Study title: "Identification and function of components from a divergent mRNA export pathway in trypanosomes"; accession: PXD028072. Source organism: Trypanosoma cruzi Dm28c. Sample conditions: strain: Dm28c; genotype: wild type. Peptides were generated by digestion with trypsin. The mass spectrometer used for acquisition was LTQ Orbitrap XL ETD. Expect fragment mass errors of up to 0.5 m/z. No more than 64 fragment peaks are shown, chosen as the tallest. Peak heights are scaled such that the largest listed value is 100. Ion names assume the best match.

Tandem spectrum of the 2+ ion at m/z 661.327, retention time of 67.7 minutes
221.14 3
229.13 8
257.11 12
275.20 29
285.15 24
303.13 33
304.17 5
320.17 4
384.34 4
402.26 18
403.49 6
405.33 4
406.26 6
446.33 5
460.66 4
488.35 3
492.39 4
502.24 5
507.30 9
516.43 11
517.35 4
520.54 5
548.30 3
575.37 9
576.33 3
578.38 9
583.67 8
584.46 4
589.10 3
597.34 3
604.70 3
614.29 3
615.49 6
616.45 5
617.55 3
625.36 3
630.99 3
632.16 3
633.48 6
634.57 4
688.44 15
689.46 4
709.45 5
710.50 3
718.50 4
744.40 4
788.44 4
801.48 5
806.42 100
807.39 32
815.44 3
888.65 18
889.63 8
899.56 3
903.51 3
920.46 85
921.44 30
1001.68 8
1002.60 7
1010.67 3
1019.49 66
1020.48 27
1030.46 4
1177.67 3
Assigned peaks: 406.26: y(4) | 507.30: y(5) | 578.38: y(6) | 709.45: y(7) | 806.42: y(8) | 920.46: y(9) | 1019.49: y(10) | 583.67: y(11)++ | 303.13: b(2) | 402.26: b(3) | 516.43: b(4) | 744.40: b(6) | 815.44: b(7) | 788.44: y(8)-H2O | 903.51: y(9)-NH3 | 285.15: b(2)-H2O | 384.34: b(3)-H2O | 899.56: b(8)-NH3 | 275.20: a(2) | 488.35: a(4) | 517.35: b(4) isotope | 807.39: y(8) isotope | 921.44: y(9) isotope | 1020.48: y(10) isotope
Rank 1: [Acetyl]-LFVNPMATSDGK - likely
Neutral mass: 1320.639 Da